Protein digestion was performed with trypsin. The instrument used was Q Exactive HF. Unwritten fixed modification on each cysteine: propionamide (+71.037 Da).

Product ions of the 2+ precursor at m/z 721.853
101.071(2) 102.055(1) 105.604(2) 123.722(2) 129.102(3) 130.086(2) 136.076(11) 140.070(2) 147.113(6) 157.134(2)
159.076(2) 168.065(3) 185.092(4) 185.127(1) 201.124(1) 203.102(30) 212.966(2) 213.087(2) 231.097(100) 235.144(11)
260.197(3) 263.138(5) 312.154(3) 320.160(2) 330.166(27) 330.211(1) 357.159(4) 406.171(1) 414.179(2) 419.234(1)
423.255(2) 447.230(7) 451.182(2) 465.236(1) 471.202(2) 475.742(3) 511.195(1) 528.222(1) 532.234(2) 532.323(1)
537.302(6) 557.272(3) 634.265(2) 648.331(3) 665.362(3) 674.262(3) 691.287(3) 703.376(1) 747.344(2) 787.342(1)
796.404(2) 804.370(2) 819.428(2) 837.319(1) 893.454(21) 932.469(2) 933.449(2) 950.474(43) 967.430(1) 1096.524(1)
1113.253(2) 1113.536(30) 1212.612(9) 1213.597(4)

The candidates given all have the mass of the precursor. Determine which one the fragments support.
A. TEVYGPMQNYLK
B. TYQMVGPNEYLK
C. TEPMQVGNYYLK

A (TEVYGPMQNYLK). b and y ions with a match: 15 for A, 3 for B and 5 for C.

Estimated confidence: 99%
Marked peaks:
ion	m/z
y1	147.113
y2	260.197
y3	423.255
y4	537.302
y5	665.362
y6	796.404
y7	893.454
y7^2	447.230
y8	950.474
y8^2	475.742
y9	1113.536
y9^2	557.272
y10	1212.612
b2	231.097
b3	330.166
y1-18	129.102
y1-17	130.086
y5-17	648.331
y8-17	933.449
b2-18	213.087
b3-18	312.154
b5-18	532.234
a2	203.102
internal VY-28	235.144
internal VY	263.138
internal VYG	320.160
internal PMQ	357.159
internal QNY	406.171
internal GPMQ	414.179
internal PMQN	471.202
internal PMQNY	634.265
internal PMQNYL	747.344
Imm-Q	101.071
Imm-E	102.055
Imm-Y	136.076